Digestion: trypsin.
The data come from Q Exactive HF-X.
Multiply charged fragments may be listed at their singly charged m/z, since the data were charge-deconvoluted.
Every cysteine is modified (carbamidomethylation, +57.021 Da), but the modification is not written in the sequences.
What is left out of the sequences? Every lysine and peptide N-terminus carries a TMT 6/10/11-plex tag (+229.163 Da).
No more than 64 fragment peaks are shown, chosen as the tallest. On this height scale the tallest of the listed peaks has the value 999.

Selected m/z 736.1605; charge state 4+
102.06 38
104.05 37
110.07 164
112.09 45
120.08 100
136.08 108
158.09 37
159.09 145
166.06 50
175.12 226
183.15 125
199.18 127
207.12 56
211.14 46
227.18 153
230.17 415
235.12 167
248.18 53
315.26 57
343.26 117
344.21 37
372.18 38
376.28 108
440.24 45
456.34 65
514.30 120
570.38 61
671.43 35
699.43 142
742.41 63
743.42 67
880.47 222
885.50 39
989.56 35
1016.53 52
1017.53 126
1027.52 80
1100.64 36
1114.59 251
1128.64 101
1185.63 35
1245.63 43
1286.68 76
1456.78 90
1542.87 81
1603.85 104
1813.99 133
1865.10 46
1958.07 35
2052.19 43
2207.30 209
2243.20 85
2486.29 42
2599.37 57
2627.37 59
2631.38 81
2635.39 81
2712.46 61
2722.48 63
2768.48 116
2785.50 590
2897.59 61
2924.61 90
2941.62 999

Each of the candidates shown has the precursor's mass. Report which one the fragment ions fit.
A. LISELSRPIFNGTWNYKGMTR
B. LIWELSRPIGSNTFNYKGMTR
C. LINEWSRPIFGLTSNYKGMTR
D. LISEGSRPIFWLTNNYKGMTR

C (LINEWSRPIFGLTSNYKGMTR). Ion types: b and y; matched: 6 for A, 6 for B, 17 for C and 7 for D.

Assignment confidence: 99%
Marked peaks:
precursor 2941.62
intact tag 230.17
y1 175.12
immonium W 159.09
b4 699.43
y14 1813.99
b1 343.26
immonium Y 136.08
y12 1603.85
b7 1128.64
immonium F 120.08
y11 1456.78
y17 2243.20
b11 1542.87
y9 1286.68
b2 456.34
b3 570.38
y20 2599.37
a1 315.26
immonium R-17 112.09
y19 2486.29
b5 885.50
immonium E 102.06
immonium M 104.05
y1-17 158.09
a7 1100.64
y8 1185.63
a4 671.43
b15 1958.07